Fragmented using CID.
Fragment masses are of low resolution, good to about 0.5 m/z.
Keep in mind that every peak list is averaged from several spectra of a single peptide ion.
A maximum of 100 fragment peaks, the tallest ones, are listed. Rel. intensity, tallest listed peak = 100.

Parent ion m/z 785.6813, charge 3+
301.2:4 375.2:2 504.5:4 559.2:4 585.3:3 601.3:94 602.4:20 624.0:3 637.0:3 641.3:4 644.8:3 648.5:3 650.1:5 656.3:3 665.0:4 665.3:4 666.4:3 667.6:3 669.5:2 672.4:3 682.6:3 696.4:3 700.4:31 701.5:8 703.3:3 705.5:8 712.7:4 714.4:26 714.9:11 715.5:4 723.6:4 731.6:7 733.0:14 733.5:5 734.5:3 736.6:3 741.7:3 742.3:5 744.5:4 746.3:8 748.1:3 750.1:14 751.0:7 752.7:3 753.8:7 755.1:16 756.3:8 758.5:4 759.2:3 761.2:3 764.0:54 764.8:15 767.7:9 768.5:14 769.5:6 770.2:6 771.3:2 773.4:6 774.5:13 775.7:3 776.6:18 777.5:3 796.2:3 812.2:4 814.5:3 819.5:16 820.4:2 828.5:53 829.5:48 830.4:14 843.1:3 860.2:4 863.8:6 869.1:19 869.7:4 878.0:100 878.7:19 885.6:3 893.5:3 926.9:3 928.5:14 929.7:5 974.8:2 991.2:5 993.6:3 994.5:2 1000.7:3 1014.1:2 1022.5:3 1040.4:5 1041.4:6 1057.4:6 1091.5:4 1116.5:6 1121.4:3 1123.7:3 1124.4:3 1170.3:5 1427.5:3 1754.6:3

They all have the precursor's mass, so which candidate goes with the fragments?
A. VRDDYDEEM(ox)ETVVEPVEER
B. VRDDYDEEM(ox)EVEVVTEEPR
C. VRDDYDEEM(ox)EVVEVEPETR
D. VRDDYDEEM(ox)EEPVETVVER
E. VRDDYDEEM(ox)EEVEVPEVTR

Candidate E. Counting the matched b and y ions gives 13 for A, 10 for B, 11 for C, 14 for D and 23 for E.

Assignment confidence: firm
Fragment ions: 301.2 y5++, 375.2 y3, 601.3 y5, 602.4 y5 iso1, 700.4 y6, 701.5 y6 iso1, 714.4 b11++, 746.3 b6-H2O, 755.1 b12-H2O++ or b12-NH3++, 764.0 b12++, 819.5 b13-H2O++, 828.5 b13++, 869.1 b14-H2O++, 878.0 b14++, 893.5 b7, 928.5 y8, 1022.5 b8, 1040.4 b17++, 1427.5 b11